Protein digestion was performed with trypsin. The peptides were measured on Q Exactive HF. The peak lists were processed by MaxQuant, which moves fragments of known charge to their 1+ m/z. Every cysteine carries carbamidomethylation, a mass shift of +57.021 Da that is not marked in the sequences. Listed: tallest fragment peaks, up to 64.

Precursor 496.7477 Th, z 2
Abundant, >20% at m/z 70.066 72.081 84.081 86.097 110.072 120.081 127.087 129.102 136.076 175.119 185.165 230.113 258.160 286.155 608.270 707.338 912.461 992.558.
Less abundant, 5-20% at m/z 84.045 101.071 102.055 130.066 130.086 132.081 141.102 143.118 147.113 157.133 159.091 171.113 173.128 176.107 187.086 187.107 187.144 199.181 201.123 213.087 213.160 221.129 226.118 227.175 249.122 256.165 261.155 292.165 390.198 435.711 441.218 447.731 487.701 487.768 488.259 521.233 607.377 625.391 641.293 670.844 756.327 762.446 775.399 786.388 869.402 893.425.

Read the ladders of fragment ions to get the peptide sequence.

Precursor record: m/z 496.7477 | charge 2+ | neutral mass 991.481 Da.

Reading from the C-terminal end, the y series starts at water plus a proton (19.018):
y1 147.113: +128.095 = K
y2 261.155: +114.042 = N
y3 390.198: +129.043 = E
y4 521.233: +131.035 = M
y5 608.270: +87.037 = S
y6 707.338: +99.068 = V
y7 893.425: +186.087 = W
From the end of the y ladder to the whole peptide (MH+): 99.06 = V

Calculated mass 991.480 Da; matched peptide VWVSMENK.

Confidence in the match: 99%
Explained peaks:
immonium V	72.081
immonium E-18	84.045
immonium K-17	84.081
immonium E	102.055
y1-18	129.102
y1-17	130.086
y1	147.113
immonium W	159.091
a2	258.160
y2	261.155
b2	286.155
y3	390.198
y4	521.233
y5	608.270
y6	707.338
y7	893.425